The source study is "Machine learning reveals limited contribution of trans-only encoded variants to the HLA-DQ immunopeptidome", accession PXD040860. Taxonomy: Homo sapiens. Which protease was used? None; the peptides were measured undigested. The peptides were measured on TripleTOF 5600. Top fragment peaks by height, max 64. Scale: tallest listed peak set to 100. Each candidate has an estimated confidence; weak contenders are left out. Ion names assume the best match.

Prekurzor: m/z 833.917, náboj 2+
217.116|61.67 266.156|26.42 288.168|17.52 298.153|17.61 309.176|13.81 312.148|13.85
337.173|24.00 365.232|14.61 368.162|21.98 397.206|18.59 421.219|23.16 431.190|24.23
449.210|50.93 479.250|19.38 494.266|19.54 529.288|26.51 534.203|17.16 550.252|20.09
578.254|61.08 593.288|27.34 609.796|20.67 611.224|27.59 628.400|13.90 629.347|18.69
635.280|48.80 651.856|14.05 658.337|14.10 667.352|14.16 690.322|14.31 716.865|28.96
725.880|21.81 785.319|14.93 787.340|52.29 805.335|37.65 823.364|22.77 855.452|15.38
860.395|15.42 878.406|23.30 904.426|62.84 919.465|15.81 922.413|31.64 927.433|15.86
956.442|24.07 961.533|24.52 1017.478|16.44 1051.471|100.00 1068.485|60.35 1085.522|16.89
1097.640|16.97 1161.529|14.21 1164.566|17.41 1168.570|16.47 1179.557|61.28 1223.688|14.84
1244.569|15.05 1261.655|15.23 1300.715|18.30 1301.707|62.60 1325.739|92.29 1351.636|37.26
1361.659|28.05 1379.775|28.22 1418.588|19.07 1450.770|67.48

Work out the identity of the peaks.
217.116 = y2, 609.796 = y12 2+, 312.148 = b3, 449.210 = b4, 578.254 = b5, 635.280 = b6, 823.364 = b8, 922.413 = b9, 1051.471 = b10, 1179.557 = b11, 690.322 = b13 2+, 1450.770 = b14, 725.880 = b14 2+, 431.190 = b4-H2O, 805.335 = b8-H2O, 904.426 = b9-H2O, 1161.529 = b11-H2O, 1361.659 = b13-H2O, 716.865 = b14-H2O 2+, 421.219 = a4, 550.252 = a5

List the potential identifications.
1) [-17.0265]-QVTHEGSTVEKTVAPT	0.99

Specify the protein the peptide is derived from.
Immunoglobulin lambda-1 light chain (P0DOX8), residues 198 to 213 (shared; other genes: 4).

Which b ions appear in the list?
b3, b4, b5, b6, b8, b9, b10, b11, b13 and b14.

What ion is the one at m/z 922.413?
m/z 922.413 is b9: the first 9 residues (QVTHEGSTV), charge 1+.

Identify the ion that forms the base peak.
The signal at m/z 1051.471 is annotated b10: the first 10 residues (QVTHEGSTVE), charge 1+.